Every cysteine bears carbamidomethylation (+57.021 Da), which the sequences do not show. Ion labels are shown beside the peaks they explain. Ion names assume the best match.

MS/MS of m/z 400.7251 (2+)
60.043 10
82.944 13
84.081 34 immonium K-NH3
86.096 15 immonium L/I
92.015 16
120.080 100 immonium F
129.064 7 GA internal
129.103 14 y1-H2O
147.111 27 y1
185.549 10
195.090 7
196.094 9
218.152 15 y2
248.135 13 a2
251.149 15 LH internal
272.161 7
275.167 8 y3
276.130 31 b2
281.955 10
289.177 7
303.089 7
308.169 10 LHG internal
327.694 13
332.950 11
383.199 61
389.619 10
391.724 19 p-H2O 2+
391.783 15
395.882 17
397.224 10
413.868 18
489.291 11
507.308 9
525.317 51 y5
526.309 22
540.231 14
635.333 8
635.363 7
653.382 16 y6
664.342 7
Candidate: FQLHGAK
Assignment confidence: near certain, 99%
Formula: C37H57N11O9 | Monoisotopic mass: 799.4341 Da | Error: +2.0 ppm | Explained intensity: 53% | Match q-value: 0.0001 | Protein match: A-type ATP synthase subunit I (atpI, I3R1C6) | Position in protein: 504-510 | Neutral mass: 799.436 Da

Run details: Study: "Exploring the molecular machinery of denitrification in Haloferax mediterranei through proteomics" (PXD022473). The sample analysed here came from Haloferax mediterranei ATCC 33500. The proteins had been digested by trypsin. Fragmentation technique: CID.